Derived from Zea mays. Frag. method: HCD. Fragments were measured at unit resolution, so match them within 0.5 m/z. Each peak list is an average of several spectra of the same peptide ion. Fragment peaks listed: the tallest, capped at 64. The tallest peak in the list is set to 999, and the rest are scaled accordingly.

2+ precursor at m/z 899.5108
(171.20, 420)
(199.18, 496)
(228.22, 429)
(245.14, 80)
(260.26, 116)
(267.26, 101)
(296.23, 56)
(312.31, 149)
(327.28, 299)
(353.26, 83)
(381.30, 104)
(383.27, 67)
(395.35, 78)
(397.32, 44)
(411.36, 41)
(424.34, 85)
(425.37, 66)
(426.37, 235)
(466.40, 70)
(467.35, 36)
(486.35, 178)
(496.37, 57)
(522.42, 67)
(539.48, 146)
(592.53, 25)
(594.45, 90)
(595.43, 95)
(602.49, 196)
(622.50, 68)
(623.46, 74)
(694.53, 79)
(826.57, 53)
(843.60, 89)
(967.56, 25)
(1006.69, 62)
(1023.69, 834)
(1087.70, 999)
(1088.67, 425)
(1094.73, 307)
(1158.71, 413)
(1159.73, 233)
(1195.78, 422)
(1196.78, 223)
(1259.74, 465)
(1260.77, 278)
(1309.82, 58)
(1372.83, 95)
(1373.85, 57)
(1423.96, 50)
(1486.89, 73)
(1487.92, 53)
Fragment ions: 171.20 is a2, 199.18 is b2, 260.26 is y2, 312.31 is b3, 426.37 is b4, 486.35 is y4-NH3, 522.42 is b5-NH3, 539.48 is b5, 602.49 is y5, 622.50 is b6-H2O, 623.46 is b6-NH3, 694.53 is b7-NH3, 826.57 is y7-NH3, 843.60 is y7, 1087.70 is y9, 1088.67 is y9 13C, 1158.71 is y10, 1159.73 is y10 13C, 1196.78 is b11, 1259.74 is y11, 1260.77 is y11 13C, 1372.83 is y12, 1373.85 is y12 13C, 1486.89 is y13, 1487.92 is y13 13C
Putative IDs:
1. VVLNLTAPM(ox)QLVNELK - 99%
Mods: oxidation on M9
Intensity explained: 61%
Bond coverage: 9 of 15